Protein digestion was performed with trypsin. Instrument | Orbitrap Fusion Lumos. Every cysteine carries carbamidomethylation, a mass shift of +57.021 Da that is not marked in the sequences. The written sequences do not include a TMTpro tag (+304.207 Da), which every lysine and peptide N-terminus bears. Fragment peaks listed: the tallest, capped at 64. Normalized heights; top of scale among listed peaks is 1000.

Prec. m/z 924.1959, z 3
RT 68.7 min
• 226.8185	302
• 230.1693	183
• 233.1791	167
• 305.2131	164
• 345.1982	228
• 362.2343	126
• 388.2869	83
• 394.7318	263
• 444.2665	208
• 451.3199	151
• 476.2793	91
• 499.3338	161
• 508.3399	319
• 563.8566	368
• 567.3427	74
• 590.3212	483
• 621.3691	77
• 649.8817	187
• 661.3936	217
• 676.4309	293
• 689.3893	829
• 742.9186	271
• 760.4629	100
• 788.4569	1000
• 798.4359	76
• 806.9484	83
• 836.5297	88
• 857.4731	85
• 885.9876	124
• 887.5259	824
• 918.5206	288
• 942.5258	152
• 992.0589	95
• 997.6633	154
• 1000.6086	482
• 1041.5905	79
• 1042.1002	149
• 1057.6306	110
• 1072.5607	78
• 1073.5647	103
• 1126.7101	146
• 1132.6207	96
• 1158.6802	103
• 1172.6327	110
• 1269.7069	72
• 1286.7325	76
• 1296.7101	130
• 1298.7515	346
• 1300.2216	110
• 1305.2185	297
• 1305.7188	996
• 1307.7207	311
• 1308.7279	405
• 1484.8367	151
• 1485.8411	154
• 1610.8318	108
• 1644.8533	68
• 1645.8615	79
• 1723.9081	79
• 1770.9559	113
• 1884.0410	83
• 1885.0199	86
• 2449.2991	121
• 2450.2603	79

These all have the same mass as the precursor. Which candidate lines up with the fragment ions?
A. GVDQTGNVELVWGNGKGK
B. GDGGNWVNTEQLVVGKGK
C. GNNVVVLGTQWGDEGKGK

Option C: GNNVVVLGTQWGDEGKGK. Matched ions (b and y): 5 for A, 5 for B and 30 for C.

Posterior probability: 0.99
Fragment assignments: tag ion at 305.2131; b1 at 362.2343; y1 at 451.3199; b2 at 476.2793; y4(2+) at 499.3338; y2 at 508.3399; y5(2+) at 563.8566; b3 at 590.3212; y6(2+) at 621.3691; y7(2+) at 649.8817; a4 at 661.3936; b4 at 689.3893; y8(2+) at 742.9186; a5 at 760.4629; b5 at 788.4569; y9-NH3(2+) at 798.4359; y9(2+) at 806.9484; y10(2+) at 857.4731; y11(2+) at 885.9876; b6 at 887.5259; prec-NH3(3+) at 918.5206; y12(2+) at 942.5258; y13(2+) at 992.0589; y4 at 997.6633; b7 at 1000.6086; y14(2+) at 1041.5905; y14(2+) M+1 at 1042.1002; b8 at 1057.6306; y5 at 1126.7101; b9 at 1158.6802; b10-NH3 at 1269.7069; b10 at 1286.7325; y7 at 1298.7515; y8 at 1484.8367; y8 M+1 at 1485.8411; b13 at 1644.8533; b13 M+1 at 1645.8615; y11 at 1770.9559; y12 at 1884.0410